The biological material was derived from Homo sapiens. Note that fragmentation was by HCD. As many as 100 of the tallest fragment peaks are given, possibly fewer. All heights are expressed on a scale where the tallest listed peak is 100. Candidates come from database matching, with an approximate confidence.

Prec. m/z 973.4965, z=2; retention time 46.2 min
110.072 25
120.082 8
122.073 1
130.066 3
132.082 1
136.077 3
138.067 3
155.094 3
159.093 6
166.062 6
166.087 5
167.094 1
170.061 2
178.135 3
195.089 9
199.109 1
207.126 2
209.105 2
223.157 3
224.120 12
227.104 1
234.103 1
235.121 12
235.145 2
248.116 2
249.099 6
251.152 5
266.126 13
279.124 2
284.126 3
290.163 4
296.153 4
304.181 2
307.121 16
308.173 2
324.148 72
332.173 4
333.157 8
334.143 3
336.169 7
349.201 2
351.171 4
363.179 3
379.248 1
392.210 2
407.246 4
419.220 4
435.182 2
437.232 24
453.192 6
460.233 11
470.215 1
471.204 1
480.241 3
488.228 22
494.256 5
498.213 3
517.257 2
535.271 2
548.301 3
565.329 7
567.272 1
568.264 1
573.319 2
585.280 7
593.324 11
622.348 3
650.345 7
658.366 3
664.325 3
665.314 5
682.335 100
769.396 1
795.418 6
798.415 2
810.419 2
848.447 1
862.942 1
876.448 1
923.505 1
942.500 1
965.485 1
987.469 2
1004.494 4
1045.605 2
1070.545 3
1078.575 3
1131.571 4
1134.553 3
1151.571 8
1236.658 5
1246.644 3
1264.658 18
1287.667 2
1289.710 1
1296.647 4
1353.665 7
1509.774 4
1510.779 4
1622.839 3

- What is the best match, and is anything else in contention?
  #1 WHLGVGPEGAFLPPHQGF, almost certain, 99%

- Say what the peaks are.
  y1 = 166.087, y3 = 351.171, y4 = 488.228, y5 = 585.280, y6 = 682.335, y7 = 795.418, y8 = 942.500, y10 = 1070.545, y12 = 1296.647, y13 = 1353.665, y15 = 1509.774, y16 = 1622.839, b2 = 324.148, b3 = 437.232, b4 = 494.256, b5 = 593.324, b6 = 650.345, b8 = 876.448, b10 = 1004.494, b11 = 1151.571, b12 = 1264.658, b15(2+) = 798.415, y3-H2O = 333.157, y3-NH3 = 334.143, y4-H2O = 470.215, y4-NH3 = 471.204, y6-NH3 = 665.314, b3-H2O = 419.220, b12-H2O = 1246.644, a2 = 296.153, a5 = 565.329, a6 = 622.348, a8 = 848.447, a12 = 1236.658, internal PE-CO = 199.109, internal PH-CO = 207.126, internal HL-CO = 223.157, internal PE = 227.104, internal PH = 235.121, internal HL = 251.152, internal HQ = 266.126, internal GPE = 284.126, internal HLG = 308.173, internal PPH = 332.173, internal PHQ = 363.179, internal HLGV = 407.246, internal PPHQ = 460.233, internal PPHQG = 517.257, Imm-H = 110.072, Imm-F = 120.082, Imm-W = 159.093, y15 13C = 1510.779